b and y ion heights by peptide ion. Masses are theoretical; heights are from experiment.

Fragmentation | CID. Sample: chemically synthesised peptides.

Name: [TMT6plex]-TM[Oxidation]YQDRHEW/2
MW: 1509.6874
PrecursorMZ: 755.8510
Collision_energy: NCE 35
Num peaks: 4
589.285 14 b7^2
627.300 71 y4
653.806 100 b8^2
884.402 43 b5

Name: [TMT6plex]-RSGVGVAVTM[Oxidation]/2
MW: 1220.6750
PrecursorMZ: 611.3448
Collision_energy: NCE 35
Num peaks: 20
267.101 38 y2
343.711 5 b5^2
366.169 7 y3
386.271 9 b1
393.245 18 b6^2
428.764 41 b7^2
437.206 11 y4
473.303 7 b2
478.298 96 b8^2
528.822 100 b9^2
536.275 3 y5
593.296 32 y6
629.393 7 b4
686.415 4 b5
749.386 3 y8
785.483 19 b6
836.418 3 y9
856.520 30 b7
955.589 49 b8
1056.636 16 b9

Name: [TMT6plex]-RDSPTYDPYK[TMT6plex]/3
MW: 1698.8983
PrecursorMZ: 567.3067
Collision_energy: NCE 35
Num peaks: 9
376.276 14 y1
386.271 1 b1
475.251 100 b6^2
539.339 2 y2
556.795 12 y7^2
588.330 7 b3
662.822 6 b9^2
751.419 33 y4
1112.583 1 y7

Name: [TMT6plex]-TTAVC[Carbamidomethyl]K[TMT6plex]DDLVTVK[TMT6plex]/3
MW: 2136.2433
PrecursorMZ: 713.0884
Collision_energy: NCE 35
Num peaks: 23
331.218 2 b1
376.276 10 y1
432.266 2 b2
475.344 6 y2
503.303 4 b3
509.803 1 y7^2
560.333 3 b6^2
576.392 15 y3
602.371 4 b4
617.847 29 b7^2
675.460 100 y4
688.432 3 y8^2
731.902 16 b9^2
762.402 1 b5
768.447 3 y9^2
781.437 17 b10^2
788.544 30 y5
817.981 5 y10^2
831.960 5 b11^2
853.500 5 y11^2
881.495 3 b12^2
903.571 16 y6
1018.598 2 y7

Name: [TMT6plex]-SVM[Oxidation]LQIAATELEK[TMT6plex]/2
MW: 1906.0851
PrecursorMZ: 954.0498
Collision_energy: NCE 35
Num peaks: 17
376.276 60 y1
416.271 20 b2
505.318 20 y2
618.402 60 y3
747.445 20 y4
804.449 40 b5
848.493 40 y5
917.533 60 b6
919.530 60 y6
988.570 40 b7
990.567 100 y7
1059.607 20 b8
1103.651 60 y8
1231.710 40 y9
1289.697 20 b10
1344.794 20 y10
1531.824 20 b12

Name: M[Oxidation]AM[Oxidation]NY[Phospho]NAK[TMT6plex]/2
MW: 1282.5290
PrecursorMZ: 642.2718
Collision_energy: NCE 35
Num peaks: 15
219.080 5 b2
366.115 14 b3
376.276 74 y1
447.313 34 y2
459.718 3 y5^2
480.158 7 b4
533.236 100 y6^2
561.356 68 y3
568.754 13 y7^2
723.188 24 b5
804.385 25 y4
837.231 9 b6
908.268 19 b7
918.428 58 y5
1065.464 10 y6

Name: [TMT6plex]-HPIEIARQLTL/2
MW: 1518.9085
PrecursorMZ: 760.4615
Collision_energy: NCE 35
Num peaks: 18
367.229 31 b1
410.250 1 b5^2
523.819 7 b7^2
528.824 2 y9^2
577.366 3 b3
587.848 5 b8^2
630.393 6 y5
644.390 10 b9^2
694.914 19 b10^2
701.430 3 y6
706.409 9 b4
814.515 10 y7
819.493 4 b5
890.530 3 b6
943.557 4 y8
1046.631 1 b7
1056.641 2 y9
1153.694 100 y10

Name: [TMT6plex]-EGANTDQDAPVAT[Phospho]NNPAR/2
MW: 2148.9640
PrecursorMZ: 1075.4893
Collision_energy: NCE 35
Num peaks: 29
343.209 8 y3
359.213 2 b1
416.234 3 b2
457.252 3 y4
487.271 5 b3
571.295 22 y5
601.314 4 b4
702.362 3 b5
724.812 13 y13^2
752.309 5 y6
775.336 1 y14^2
817.389 73 b6
823.346 4 y7
896.387 1 y17^2
922.414 7 y8
945.448 12 b7
1019.467 44 y9
1060.474 100 b8
1090.504 28 y10
1131.512 35 b9
1205.531 4 y11
1327.633 15 b11
1333.590 5 y12
1398.670 9 b12
1663.707 2 y15
1693.727 5 b14
1791.766 3 y17
1807.770 5 b15
1975.860 1 b17

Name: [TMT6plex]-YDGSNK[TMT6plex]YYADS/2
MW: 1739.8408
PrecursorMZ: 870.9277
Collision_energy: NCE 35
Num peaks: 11
393.234 2 b1
508.260 15 b2
562.311 4 b6^2
643.843 10 b7^2
725.374 11 b8^2
760.893 12 b9^2
766.357 3 b5
818.406 100 b10^2
975.498 1 y6
1233.595 12 y9
1348.622 2 y10

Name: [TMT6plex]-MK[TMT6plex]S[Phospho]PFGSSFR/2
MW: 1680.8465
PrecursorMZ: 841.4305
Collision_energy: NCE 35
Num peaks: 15
322.187 3 y2
361.211 2 b1
409.219 2 y3
496.251 5 y4
553.273 10 y5
637.324 1 b7^2
661.329 2 y9^2
700.341 2 y6
718.469 11 b2
754.375 4 b9^2
797.394 100 y7
964.392 5 y8
1129.588 6 b5
1186.610 3 b6
1507.742 2 b9